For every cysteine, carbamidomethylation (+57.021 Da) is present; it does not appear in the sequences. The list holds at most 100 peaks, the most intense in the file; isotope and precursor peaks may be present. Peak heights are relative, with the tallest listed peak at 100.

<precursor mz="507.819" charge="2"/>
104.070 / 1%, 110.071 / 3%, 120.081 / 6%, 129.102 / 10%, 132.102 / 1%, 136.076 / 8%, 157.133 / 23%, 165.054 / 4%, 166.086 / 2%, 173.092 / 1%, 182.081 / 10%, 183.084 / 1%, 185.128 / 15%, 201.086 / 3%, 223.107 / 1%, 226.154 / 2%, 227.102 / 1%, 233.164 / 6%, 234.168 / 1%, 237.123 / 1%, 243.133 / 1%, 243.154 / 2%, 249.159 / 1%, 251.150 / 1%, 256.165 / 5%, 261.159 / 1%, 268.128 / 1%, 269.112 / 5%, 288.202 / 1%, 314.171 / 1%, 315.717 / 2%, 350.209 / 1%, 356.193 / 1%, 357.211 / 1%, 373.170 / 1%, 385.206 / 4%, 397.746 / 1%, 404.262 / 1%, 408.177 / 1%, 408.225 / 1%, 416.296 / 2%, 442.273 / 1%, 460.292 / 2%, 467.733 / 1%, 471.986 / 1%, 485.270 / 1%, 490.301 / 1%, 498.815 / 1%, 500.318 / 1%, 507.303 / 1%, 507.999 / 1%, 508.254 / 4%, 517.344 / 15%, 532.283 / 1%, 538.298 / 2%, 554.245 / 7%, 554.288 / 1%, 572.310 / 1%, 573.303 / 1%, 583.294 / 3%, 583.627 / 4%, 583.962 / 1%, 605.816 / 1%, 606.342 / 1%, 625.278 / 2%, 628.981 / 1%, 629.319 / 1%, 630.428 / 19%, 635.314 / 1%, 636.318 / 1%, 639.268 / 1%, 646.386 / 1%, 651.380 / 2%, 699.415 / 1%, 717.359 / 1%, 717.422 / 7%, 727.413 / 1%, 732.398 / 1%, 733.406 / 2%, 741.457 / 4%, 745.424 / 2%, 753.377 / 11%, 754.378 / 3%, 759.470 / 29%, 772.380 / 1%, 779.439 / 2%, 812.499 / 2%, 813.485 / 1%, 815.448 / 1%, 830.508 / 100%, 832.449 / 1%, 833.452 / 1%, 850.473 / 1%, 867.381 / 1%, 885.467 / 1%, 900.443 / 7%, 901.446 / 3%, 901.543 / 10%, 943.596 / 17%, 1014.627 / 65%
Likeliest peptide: ALAELTKRL
Match confidence: 0.99
Mods: none
Calculated monoisotopic mass: 1013.6233 Da
Share of listed intensity explained: 65%
Bond coverage: 8 of 8
Observed mass: 1013.623 Da
Stretches of unproven order: none
Fragment assignments:
ion	m/z
y(7)	830.51
precursor	1014.63
y(6)	759.47
a(2)	157.13
y(5)	630.43
y(8)	943.60
y(4)	517.34
b(2)	185.13
b(3)	256.17
b(4)	385.21
y(6)-H2O	741.46
int(AE)	201.09
y(3)	416.30
y(5)^2	315.72
y(7)-H2O	812.50
int(LAE)	314.17
y(2)	288.20
int(AE-CO)	173.09
b(8)^2	442.27
y(7)-NH3	813.49
a(4)	357.21
precursor-H2O^2	498.82
y(1)	132.10
y(4)-NH3	500.32
int(EL)	243.13

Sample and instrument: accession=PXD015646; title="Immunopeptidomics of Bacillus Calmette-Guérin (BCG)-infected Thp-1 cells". Recorded for this sample: organism: Homo sapiens infected with Mycobacterium bovis BCG; strain: THP-1; material: macrophage-like cells (PMA-differentiated); treatment: infection with BCG-GFP; extract: HLA class I-bound peptides (W6/32 immunoprecipitation); fraction: pooled odd HPLC fractions. Keep in mind that nobody digested this sample with a protease before measuring it. The measurements were made on Orbitrap Fusion Lumos.